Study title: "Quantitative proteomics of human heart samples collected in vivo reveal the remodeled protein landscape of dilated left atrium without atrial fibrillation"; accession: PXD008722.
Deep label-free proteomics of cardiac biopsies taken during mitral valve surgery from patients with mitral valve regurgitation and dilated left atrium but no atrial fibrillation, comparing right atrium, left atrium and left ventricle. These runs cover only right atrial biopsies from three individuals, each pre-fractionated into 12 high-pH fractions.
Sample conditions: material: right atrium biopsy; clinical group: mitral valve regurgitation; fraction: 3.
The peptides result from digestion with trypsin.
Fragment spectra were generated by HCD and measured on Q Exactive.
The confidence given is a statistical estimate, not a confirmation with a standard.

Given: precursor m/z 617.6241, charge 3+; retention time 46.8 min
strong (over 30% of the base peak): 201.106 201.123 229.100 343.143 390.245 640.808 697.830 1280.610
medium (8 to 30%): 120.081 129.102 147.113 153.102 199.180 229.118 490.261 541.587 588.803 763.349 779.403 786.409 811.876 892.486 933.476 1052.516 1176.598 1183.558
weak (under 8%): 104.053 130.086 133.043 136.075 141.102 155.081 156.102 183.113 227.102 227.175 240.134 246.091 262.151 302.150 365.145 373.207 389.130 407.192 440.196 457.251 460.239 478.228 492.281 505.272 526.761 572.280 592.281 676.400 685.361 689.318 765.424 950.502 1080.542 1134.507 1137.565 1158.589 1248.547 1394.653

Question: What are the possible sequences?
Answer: DIPMNPMC[Carbamidomethyl]IYRSPEK
Assignment confidence: high, 99%

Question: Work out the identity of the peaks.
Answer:
imm M 104.053
y1-H2O+ 129.102
y1-NH3+ 130.086
imm C(cam) 133.043
imm Y 136.075
y1+ 147.113
int(PM-CO) 201.106
a2+ 201.123
int(PE) 227.102
int(PM) 229.100
b2+ 229.118
int(MN) 246.091
int(PMN) 343.143
y3+ 373.207
int(PMC[Carbamidomethyl]) 389.130
int(PMNP) 440.196
y4+ 460.239
y8++ 526.761
y13+++ 541.587
y9++ 592.281
y10++ 640.808
y11-NH3++ 689.318
y11++ 697.830
y12++ 763.349
y6+ 779.403
y13++ 811.876
y7+ 892.486
y8+ 1052.516
y9+ 1183.558
y10+ 1280.610
y11+ 1394.653